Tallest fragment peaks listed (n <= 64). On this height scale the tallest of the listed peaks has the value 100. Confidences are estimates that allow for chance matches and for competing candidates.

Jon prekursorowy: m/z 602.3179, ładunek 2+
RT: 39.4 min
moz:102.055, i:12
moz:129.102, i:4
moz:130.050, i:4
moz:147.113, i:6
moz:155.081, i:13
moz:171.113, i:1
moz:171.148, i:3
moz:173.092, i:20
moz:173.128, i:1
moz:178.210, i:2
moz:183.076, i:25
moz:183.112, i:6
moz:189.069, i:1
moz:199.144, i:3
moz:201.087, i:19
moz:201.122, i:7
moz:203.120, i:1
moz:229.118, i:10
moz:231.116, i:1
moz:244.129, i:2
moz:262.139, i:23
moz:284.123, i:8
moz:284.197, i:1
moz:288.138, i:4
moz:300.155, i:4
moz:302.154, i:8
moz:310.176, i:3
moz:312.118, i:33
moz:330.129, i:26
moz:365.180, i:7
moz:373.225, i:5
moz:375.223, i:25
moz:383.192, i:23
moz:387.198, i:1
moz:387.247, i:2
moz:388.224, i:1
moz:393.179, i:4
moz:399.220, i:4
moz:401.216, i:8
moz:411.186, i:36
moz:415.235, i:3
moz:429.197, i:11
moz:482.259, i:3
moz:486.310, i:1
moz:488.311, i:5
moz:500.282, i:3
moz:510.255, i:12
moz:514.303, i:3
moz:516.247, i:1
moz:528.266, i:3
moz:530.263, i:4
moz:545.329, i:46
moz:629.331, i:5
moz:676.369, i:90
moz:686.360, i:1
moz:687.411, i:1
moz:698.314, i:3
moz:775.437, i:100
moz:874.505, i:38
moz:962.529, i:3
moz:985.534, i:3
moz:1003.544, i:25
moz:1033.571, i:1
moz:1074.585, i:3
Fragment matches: 102.055 (a1); 129.102 (y1-H2O); 147.113 (y1); 171.113 (internal GI); 171.148 (internal VV-CO); 173.092 (a2); 183.076 (b2-H2O); 189.069 (internal MG); 199.144 (internal VV); 201.087 (b2); 201.122 (internal EV-CO); 203.120 (internal VM-CO); 229.118 (internal EV); 231.116 (internal VM); 244.129 (y2-H2O); 262.139 (y2); 284.197 (internal GII); 288.138 (internal VMG); 300.155 (internal AEV); 302.154 (internal MGI); 312.118 (b3-H2O); 330.129 (b3); 375.223 (y3); 388.224 (y7^2+); 399.220 (internal AEVV); 401.216 (internal VMGI); 411.186 (b4-H2O); 415.235 (internal MGII); 429.197 (b4); 488.311 (y4); 510.255 (b5-H2O); 528.266 (b5); 545.329 (y5); 676.369 (y6); 698.314 (b7-H2O); 775.437 (y7); 874.505 (y8); 985.534 (y9-H2O); 1003.544 (y9); 1074.585 (y10)
Peptide: EAEVVMGIIDK [99%]
Calculated monoisotopic mass: 1202.6217 Da
Error: -0.4 ppm
Bond coverage: 10 of 10
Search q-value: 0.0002
Observed mass: 1202.621 Da
Order not shown by the fragments: none

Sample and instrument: Synthetic tryptic peptides representing human proteins were made in pools of about 1,000 peptides and measured by LC-MS/MS. Runs differ by peptide pool and by fragmentation method (HCD, CID, ETD, EThCD), to build a spectral library for deep-learning spectrum prediction. Recorded for this sample: run type: standard; material: synthetic tryptic peptide pool. Mass spectrometer: Orbitrap Fusion ETD. Fragmentation method: HCD. These are synthetic peptides, not a digest.